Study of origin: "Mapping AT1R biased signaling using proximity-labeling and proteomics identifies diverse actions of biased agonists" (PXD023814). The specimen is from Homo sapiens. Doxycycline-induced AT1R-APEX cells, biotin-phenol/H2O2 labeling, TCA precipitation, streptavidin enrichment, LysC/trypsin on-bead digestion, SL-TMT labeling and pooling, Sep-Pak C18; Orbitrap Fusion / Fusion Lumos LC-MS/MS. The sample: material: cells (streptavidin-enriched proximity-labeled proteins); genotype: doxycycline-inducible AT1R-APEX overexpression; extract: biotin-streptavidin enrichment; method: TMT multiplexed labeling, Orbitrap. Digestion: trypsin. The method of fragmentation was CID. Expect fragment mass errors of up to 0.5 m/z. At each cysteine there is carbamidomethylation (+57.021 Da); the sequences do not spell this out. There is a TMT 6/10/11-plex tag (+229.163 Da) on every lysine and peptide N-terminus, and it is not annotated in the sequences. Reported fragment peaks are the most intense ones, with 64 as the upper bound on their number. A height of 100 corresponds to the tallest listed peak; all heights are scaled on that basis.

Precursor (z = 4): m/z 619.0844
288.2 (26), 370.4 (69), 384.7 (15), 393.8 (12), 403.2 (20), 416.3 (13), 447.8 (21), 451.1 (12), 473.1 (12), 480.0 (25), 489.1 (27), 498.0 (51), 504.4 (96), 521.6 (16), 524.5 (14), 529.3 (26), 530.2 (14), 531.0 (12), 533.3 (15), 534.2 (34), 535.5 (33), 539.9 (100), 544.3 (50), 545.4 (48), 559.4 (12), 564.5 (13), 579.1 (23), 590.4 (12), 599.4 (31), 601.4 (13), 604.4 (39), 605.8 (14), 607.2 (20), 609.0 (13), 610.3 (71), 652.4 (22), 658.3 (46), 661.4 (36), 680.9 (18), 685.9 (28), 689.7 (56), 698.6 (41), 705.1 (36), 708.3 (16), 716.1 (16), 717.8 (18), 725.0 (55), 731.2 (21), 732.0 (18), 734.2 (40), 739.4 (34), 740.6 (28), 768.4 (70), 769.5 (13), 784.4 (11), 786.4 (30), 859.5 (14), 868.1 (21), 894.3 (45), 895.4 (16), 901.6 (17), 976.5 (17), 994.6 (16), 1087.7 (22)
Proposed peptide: SVYEADLAENSAPGTPILQLR (confidence 99%)
Mods: only the fixed ones; Theoretical neutral mass: 2472.3063 Da; Mass error: +0.9 ppm; Backbone bonds with an ion: 10 of 20; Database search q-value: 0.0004; Protein match: Protocadherin-7 (PCDH7, O60245); Protein positions: 311-331; Taxon: Homo sapiens; Neutral mass: 2472.308 Da; Residues the ladder does not order: S1-E4, A5-D6, E9-N10, P13-T15, P16-I17, L18-Q19, L20-R21
Explained peaks:
288.2 y2
529.3 y4
739.4 y6
370.4 y6++
994.6 y9
498.0 y9++
533.3 y10++
698.6 y13++
734.2 y14++
708.3 b4
894.3 b6
661.4 b10++
705.1 b11++
868.1 b15++
652.4 b10-H2O++
416.3 y3 or b2
895.4 b6 isotope